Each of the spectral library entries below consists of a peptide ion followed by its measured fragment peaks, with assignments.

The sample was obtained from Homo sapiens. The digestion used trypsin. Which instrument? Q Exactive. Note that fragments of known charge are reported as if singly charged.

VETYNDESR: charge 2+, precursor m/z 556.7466
- 244.165(999)
- 884.370(709) "y7"
- 214.118(364)
- 620.263(296) "y5"
- 201.123(256) "a2"
- 229.117(203) "b2"
- 783.325(196) "y6"
- 838.399(145)
- 560.276(131)
- 237.122(118)
- 226.154(108)
- 734.334(102)
- 455.217(98)
- 343.233(94)
- 1013.419(89) "y8"
- 281.075(52)
- 313.185(52)
- 175.118(46) "y1"
- 262.149(46) "y2"
- 603.233(45) "y5-NH3"
- 660.349(43)
- 357.249(43)
- 821.397(41)
- 147.112(41)
- 244.141(38) "y2-H2O"
- 147.076(36)
- 391.194(36) "y3"
- 659.345(35)
- 812.372(33)
- 820.387(32)
- 273.119(29)
- 506.224(28) "y4"
- 441.436(24)
- 379.680(24)
- 339.164(23)
- 185.091(23)
- 348.757(23)
- 233.125(22)
- 230.117(22)
- 158.092(22) "y1-NH3"
- 335.800(20)
- 191.988(19)
- 181.115(18)
- 145.060(15)
- 149.580(15)
Estimated confidence: 99%

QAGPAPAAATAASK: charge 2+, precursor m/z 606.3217
- 787.427(999) "y9"
- 1193.625(672)
- 691.308(500)
- 854.376(462)
- 1012.525(314) "y12"
- 615.334(309)
- 604.280(300)
- 1082.448(276)
- 245.075(261)
- 207.112(230)
- 231.042(199)
- 906.421(167)
- 716.387(159)
- 177.031(154)
- 337.148(146) "b4-NH3"
- 172.107(132) "a2"
- 358.160(130)
- 955.519(82) "y11"
- 147.112(78) "y1"
- 309.155(70)
- 938.392(62)
- 803.413(61)
- 858.479(60) "y10"
- 889.392(60)
- 872.423(59)
- 155.080(59)
- 380.190(59)
- 199.070(56)
- 182.091(56) "b2-H2O"
- 308.170(54)
- 183.075(51) "b2-NH3"
- 211.020(50)
- 853.833(49)
- 1038.868(49)
- 200.101(46) "b2"
- 356.141(46)
- 547.261(46)
- 588.271(46)
- 169.095(43)
- 619.344(43) "y7"
- 523.129(42)
- 967.434(42)
- 161.091(41)
- 563.282(39)
- 486.523(37)
- 234.145(36) "y2"
- 353.604(36)
- 235.108(36)
- 179.047(35)
- 407.199(34) "b5-H2O"
- 438.306(32)
- 175.118(32)
- 226.117(31) "internal AGP"
- 267.110(30)
- 154.913(29)
- 187.107(28)
- 218.152(26)
Estimated confidence: 99%

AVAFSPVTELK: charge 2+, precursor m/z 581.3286
- 991.539(999) "y9"
- 686.405(677) "y6"
- 143.117(668) "a2"
- 653.328(633)
- 960.490(583)
- 171.112(494) "b2"
- 773.437(482) "y7"
- 920.508(449) "y8"
- 200.102(321)
- 242.149(268) "b3"
- 935.487(255)
- 881.426(233)
- 183.075(200)
- 1028.497(191)
- 507.264(182)
- 271.139(181)
- 199.179(164)
- 516.291(142)
- 343.704(86) "y6 2+"
- 490.287(78) "y4"
- 219.110(77) "internal AF"
- 191.117(77) "internal AF-CO"
- 427.216(71) "internal PVTE"
- 585.375(69)
- 476.191(61)
- 526.225(60)
- 177.101(60)
- 492.735(59)
- 747.390(55)
- 166.049(52)
- 864.408(51)
- 185.127(49)
- 615.364(48)
- 235.118(48)
- 522.234(48)
- 279.168(48)
- 471.231(45)
- 284.159(45) "internal SPV"
- 436.225(42)
- 865.045(42)
- 288.133(41) "internal AFS-H2O"
- 387.224(41) "y7 2+"
- 306.143(41) "internal AFS"
- 143.107(39)
- 622.300(39)
- 157.132(39)
- 746.052(38)
- 217.135(38)
- 260.194(38) "y2"
- 409.209(38)
- 175.118(37)
- 197.126(34) "internal PV"
- 155.081(33)
- 272.169(32)
- 220.338(30)
- 203.471(29)
- 233.240(27)
- 173.127(26)
- 199.128(25)
- 155.105(23)
Estimated confidence: 99%

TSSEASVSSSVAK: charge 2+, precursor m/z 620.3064
- 835.451(999) "y9"
- 1051.518(802) "y11"
- 578.315(664) "y6"
- 764.419(527) "y8"
- 189.086(296) "b2"
- 677.384(284) "y7"
- 161.091(249) "a2"
- 997.471(216)
- 375.185(183)
- 1258.580(180)
- 270.107(156)
- 521.245(143)
- 216.112(137)
- 147.113(117) "y1"
- 354.926(114)
- 141.293(93)
Estimated confidence: 99%

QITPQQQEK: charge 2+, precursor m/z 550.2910
- 757.381(999) "y6"
- 774.409(615)
- 858.423(505) "y7"
- 1081.566(379)
- 214.154(239) "a2"
- 530.344(225)
- 417.256(204)
- 175.118(181)
- 196.144(175)
- 261.086(162)
- 659.382(149)
- 239.094(144)
- 197.127(136)
- 297.106(117)
- 532.281(77) "y4"
- 147.112(72) "y1"
- 326.171(64) "b3-NH3"
- 168.064(60)
- 226.118(51)
- 414.714(50)
- 325.187(49) "b3-H2O"
- 150.054(48)
- 245.075(44)
- 492.742(43)
- 829.410(42)
- 289.081(41)
- 660.334(41) "y5"
- 354.177(41) "internal PQQ"
- 295.104(41)
- 480.235(41)
- 343.197(40) "b3"
- 211.071(40)
- 904.470(40)
- 303.213(39)
- 555.573(39)
- 443.219(38)
- 325.104(36)
- 646.739(36)
- 242.149(35) "b2"
- 405.034(35)
- 404.211(34) "y3"
- 224.139(34) "b2-H2O"
- 407.450(34)
- 499.172(34)
- 279.097(33)
- 524.354(33)
- 265.872(33)
- 678.343(32)
- 299.062(30)
- 369.119(29)
- 141.981(28)
- 150.149(28)
- 225.120(28) "b2-NH3"
- 178.048(26)
- 152.069(23)
- 147.798(21)
Estimated confidence: 99%

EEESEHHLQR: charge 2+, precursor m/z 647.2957
- 1275.567(999)
- 1294.580(600)
- 553.320(112) "y4"
- 690.377(100) "y5"
- 1100.665(73)
- 919.755(68)
- 906.460(65) "y7"
- 416.258(59) "y3"
- 175.119(57) "y1"
- 457.794(54)
- 303.177(53) "y2"
- 346.725(49)
- 300.354(48)
- 423.223(48)
- 228.150(45)
- 283.858(45)
- 239.367(41)
Estimated confidence: 99%